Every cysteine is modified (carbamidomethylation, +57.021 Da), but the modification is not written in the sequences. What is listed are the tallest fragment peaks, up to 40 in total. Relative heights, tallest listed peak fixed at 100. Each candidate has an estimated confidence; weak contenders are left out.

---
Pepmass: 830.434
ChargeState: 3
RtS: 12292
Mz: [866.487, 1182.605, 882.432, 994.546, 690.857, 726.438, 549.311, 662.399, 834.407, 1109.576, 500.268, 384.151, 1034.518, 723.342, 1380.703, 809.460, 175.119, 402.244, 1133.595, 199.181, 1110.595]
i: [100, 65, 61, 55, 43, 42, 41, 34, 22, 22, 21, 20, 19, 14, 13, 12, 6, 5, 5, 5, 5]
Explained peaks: y1 = 175.119, y3 = 402.244, y4 = 549.311, y5 = 662.399, y6 = 809.460, y7 = 866.487, y10 = 1182.605, y12 = 1380.703, y12^2+ = 690.857, b6 = 726.438, b9 = 994.546, a2 = 199.181, internal IKEE = 500.268
Interpretation: LIKEELPNGNPTGMQGFIFNIR isolated at M+1
Match probability: 90%
Matched intensity: 72%; Bonds covered: 10 of 21; Observed mass: 2488.280 Da (M+1 peak)

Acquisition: This one is from Pseudomonas putida KT2440. Conditions of this sample: strain: PaW85 (KT2440 isogenic); material: whole cells; genotype: truA deletion; medium: M9 glucose + casamino acids; time: mid-log phase. The protein sample was treated with trypsin for digestion. MS/MS acquired on LTQ Orbitrap XL.